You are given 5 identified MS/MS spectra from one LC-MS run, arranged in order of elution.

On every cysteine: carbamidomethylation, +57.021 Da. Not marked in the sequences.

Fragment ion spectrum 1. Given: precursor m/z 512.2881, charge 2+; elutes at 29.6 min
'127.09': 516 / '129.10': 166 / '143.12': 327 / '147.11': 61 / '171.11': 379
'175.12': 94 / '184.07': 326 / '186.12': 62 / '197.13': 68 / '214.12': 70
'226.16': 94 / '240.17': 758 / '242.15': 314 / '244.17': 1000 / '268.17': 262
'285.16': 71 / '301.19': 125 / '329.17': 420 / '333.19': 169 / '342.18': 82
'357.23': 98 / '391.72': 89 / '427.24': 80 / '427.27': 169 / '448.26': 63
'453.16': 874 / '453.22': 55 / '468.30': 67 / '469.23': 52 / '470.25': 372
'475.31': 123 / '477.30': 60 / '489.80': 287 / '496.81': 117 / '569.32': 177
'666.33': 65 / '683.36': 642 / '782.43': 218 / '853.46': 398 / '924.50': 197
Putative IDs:
* VAAVNVHGTR, probability 0.99
Elemental formula: C43H74N16O13
Calculated monoisotopic mass: 1022.5621 Da
Error: -0.5 ppm
Species: Homo sapiens
Peak labels: y(6) at 683.36 | y(8) at 853.46 | b(2) at 171.11 | y(4) at 470.25 | a(2) at 143.12 | b(3) at 242.15 | y(7) at 782.43 | y(9) at 924.50 | y(5) at 569.32 | y(3) at 333.19 | y(1) at 175.12 | y(7)++ at 391.72 | y(6)++ at 342.18 | y(8)++ at 427.24 | int. AVN at 285.16 | y(6)-NH3 at 666.33 | y(4)-NH3 at 453.22

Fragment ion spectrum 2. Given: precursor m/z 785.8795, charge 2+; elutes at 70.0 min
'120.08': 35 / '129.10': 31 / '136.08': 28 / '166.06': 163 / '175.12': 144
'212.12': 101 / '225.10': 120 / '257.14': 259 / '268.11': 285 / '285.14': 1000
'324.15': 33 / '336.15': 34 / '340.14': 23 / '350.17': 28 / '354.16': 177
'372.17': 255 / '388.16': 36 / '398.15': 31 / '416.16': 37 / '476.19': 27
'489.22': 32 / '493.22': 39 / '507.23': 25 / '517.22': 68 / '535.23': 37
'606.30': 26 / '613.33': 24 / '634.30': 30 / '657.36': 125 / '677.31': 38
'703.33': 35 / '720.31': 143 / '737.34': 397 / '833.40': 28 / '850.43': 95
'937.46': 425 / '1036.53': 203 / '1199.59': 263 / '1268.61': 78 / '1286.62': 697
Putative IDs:
* FHSYVSLPFGCTR, probability 0.99
Elemental formula: C72H103N19O19S
Calculated monoisotopic mass: 1569.7398 Da
Error: +2.9 ppm
Species: Homo sapiens
Peak labels: b(2) at 285.14 | y(11) at 1286.62 | y(8) at 937.46 | y(6) at 737.34 | y(10) at 1199.59 | a(2) at 257.14 | b(3) at 372.17 | y(9) at 1036.53 | b(3)-H2O at 354.16 | y(1) at 175.12 | y(6)-NH3 at 720.31 | int. HS at 225.10 | y(7) at 850.43 | y(11)-H2O at 1268.61 | b(4)-H2O at 517.22 | y(4) at 493.22 | b(4) at 535.23 | int. HSY at 388.16 | imm. F at 120.08 | b(5) at 634.30 | imm. Y at 136.08 | int. SYV at 350.17 | y(7)-NH3 at 833.40 | y(4)-NH3 at 476.19 | a(5) at 606.30 | a(4) at 507.23

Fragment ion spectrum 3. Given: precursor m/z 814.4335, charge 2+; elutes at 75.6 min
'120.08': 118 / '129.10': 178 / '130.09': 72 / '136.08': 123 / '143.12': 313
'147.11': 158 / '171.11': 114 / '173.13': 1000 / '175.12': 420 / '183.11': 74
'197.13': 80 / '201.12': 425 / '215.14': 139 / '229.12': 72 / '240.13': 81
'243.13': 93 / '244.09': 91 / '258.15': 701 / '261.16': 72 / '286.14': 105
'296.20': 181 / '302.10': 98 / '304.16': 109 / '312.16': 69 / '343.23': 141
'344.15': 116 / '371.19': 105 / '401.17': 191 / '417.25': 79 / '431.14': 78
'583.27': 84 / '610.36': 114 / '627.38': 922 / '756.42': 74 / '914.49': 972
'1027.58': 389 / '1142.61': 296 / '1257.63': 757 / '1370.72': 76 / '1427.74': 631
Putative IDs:
* TVGIDDLTGEPLIQ[+0.9840]R, probability 0.99
Elemental formula: C70H118N18O26
Calculated monoisotopic mass: 1626.8465 Da
Error: +3.7 ppm
Species: Homo sapiens
Peak labels: a(2) at 173.13 | y(8) at 914.49 | y(5) at 627.38 | y(11) at 1257.63 | b(3) at 258.15 | y(13) at 1427.74 | b(2) at 201.12 | y(1) at 175.12 | y(9) at 1027.58 | int. GI-CO at 143.12 | y(10) at 1142.61 | int. GIDD at 401.17 | int. LT at 215.14 | int. IDD at 344.15 | y(5)-NH3 at 610.36 | int. GI at 171.11 | y(2) at 304.16 | int. GID at 286.14 | int. IQ[+0.9840] at 243.13 | b(6)-H2O at 583.27 | b(3)-H2O at 240.13 | int. LT-H2O at 197.13 | y(3) at 417.25 | y(12) at 1370.72 | b(2)-H2O at 183.11 | y(6) at 756.42 | int. ID at 229.12

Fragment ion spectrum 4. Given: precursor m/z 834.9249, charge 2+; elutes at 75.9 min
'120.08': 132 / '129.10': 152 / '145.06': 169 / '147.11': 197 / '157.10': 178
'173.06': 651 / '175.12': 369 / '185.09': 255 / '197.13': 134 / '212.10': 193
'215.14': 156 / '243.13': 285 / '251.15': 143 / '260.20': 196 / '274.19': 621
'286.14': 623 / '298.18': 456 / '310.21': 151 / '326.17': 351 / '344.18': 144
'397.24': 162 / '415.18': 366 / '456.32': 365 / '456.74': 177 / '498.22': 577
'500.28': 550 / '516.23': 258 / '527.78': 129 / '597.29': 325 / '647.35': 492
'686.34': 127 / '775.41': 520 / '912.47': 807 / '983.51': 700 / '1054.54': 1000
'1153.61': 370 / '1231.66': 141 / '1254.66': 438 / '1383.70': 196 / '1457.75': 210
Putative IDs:
* [+43.0058]-ELETVAAHQFPEVR, probability 0.99
Elemental formula: C73H113N21O24
Calculated monoisotopic mass: 1667.8267 Da
Error: +5.1 ppm
Species: Homo sapiens
Peak labels: y(9) at 1054.54 | y(7) at 912.47 | y(8) at 983.51 | b(1) at 173.06 | b(2) at 286.14 | y(2) at 274.19 | b(4)-H2O at 498.22 | y(4) at 500.28 | y(6) at 775.41 | y(5) at 647.35 | y(11) at 1254.66 | y(10) at 1153.61 | y(1) at 175.12 | b(3) at 415.18 | int. PEV at 326.17 | b(5)-H2O at 597.29 | int. LE at 243.13 | b(4) at 516.23 | y(12) at 1383.70 | y(7)++ at 456.74 | a(1) at 145.06 | int. LE-CO at 215.14 | int. LET at 344.18 | imm. F at 120.08 | y(9)++ at 527.78 | b(6) at 686.34

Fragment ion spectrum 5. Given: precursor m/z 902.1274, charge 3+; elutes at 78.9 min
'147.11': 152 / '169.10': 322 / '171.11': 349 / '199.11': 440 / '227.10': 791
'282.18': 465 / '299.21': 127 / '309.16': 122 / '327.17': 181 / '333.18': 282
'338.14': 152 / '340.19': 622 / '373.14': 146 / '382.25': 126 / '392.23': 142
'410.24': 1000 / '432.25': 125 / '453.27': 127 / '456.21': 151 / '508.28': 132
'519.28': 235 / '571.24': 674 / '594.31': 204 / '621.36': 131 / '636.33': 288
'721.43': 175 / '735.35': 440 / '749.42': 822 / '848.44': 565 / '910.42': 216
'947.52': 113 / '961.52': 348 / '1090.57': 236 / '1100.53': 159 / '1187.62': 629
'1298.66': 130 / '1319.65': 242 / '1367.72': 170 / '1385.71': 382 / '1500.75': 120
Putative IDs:
* PALQPELPTQEDPTPEILSESVGEK, probability 0.99
Elemental formula: C118H190N28O44
Calculated monoisotopic mass: 2703.3491 Da
Error: +4.2 ppm
Species: Homo sapiens
Peak labels: b(4) at 410.24 | b(7) at 749.42 | int. PE at 227.10 | int. PTQED at 571.24 | y(11) at 1187.62 | int. PEL at 340.19 | y(8) at 848.44 | b(3) at 282.18 | int. PT at 199.11 | y(7) at 735.35 | y(13) at 1385.71 | int. PT-CO at 171.11 | y(9) at 961.52 | b(2) at 169.10 | b(6) at 636.33 | y(3) at 333.18 | b(12) at 1319.65 | y(10) at 1090.57 | y(5) at 519.28 | y(11)++ at 594.31 | int. PTQ at 327.17 | a(7) at 721.43 | y(13)-H2O at 1367.72 | y(1) at 147.11 | int. PTQE at 456.21 | int. QED at 373.14 | b(4)-H2O at 392.23 | int. PEIL at 453.27 | a(4) at 382.25 | y(4) at 432.25 | int. PTQ-H2O at 309.16 | y(14) at 1500.75 | b(9) at 947.52

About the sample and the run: The sample is from Homo sapiens. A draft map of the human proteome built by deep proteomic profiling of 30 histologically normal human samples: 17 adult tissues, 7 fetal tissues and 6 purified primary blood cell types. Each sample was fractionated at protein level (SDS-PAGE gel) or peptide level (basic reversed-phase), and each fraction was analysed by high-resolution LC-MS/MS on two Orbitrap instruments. The sample: clinical group: histologically normal; time: fetal; material: brain; extract: basic reversed-phase peptide fractionation; method: basic reversed-phase fractionation, LTQ Orbitrap Elite; fraction: 14. Proteolytic enzyme: trypsin. Precursor fragmentation: HCD.